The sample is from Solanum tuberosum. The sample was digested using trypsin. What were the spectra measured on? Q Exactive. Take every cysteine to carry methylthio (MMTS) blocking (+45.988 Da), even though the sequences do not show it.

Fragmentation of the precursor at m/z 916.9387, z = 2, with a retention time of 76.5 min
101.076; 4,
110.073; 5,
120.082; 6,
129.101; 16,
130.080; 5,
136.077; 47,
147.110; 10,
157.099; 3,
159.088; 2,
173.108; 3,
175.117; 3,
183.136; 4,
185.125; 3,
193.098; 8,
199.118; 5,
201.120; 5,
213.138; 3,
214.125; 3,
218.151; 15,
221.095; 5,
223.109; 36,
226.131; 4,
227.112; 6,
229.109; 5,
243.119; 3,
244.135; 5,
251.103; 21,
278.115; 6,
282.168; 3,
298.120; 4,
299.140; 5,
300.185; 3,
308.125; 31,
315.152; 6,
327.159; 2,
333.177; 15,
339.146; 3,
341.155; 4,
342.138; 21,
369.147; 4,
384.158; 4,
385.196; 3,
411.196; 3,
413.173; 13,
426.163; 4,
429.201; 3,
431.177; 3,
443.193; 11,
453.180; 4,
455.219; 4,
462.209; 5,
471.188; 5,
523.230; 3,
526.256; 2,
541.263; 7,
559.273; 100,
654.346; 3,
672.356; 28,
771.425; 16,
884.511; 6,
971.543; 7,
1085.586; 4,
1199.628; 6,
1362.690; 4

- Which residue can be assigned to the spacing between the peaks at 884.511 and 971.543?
  Measured gap 87.032 versus residue mass 87.032: a match to serine (S).

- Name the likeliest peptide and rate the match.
  SYGYYNNSIVLPEDAK (prob. 0.99)

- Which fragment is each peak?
  y(5): 559.27
Y immonium: 136.08
a(2): 223.11
b(3): 308.13
y(6): 672.36
b(2): 251.10
y(7): 771.43
y(1)-H2O: 129.10
y(2): 218.15
y(3): 333.18
a(4): 443.19
y(5)-H2O: 541.26
y(9): 971.54
y(8): 884.51
y(11): 1199.63
int YN: 278.12
b(4): 471.19
int YGY: 384.16
y(10): 1085.59
b(4)-H2O: 453.18
y(12): 1362.69
y(6)-H2O: 654.35

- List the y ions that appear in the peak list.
  y2, y3, y5, y6, y7, y8, y9, y10, y11 and y12.